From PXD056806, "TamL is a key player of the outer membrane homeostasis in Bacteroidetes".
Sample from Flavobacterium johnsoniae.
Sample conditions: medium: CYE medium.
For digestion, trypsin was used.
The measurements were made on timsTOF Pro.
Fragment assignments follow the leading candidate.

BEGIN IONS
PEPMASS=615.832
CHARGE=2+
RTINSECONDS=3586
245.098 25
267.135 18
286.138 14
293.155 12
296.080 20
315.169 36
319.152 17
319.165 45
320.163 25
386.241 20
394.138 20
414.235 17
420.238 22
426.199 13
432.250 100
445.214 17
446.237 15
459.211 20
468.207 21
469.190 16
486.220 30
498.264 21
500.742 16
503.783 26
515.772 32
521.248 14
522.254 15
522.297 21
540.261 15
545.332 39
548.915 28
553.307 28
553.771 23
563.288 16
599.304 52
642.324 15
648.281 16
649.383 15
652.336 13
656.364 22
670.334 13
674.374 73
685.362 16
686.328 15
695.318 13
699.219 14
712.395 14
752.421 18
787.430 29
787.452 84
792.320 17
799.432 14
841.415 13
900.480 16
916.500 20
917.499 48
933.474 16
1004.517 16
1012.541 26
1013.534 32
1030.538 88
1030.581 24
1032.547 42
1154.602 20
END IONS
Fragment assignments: 319.165 y3 +N[+0.9840]GK, 432.250 y4 +I, 545.332 y5 +L, 674.374 y6 +E, 787.452 y7 +L, 916.500 y8 +E, 1030.538 y9 +N, 515.772 y9^2+, 315.169 b3 +SIN, 686.328 b6 +ELE, 799.432 b7 +L, 414.235 y4-18, 656.364 y6-18, 1012.541 y9-18, 1013.534 y9-17, 426.199 b4-18, 540.261 b5-17, 486.220 NELE internal
Potential peptides:
  SINELELIN[+0.9840]GK, strong
Calculated mass: 1229.6503 Da; Share of listed intensity explained: 43%; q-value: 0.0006; Protein: Glutamine cyclotransferase (Fjoh_4569, A5FB48); Neutral mass: 1229.649 Da; Order not shown by the fragments: S1-I2, N9-K11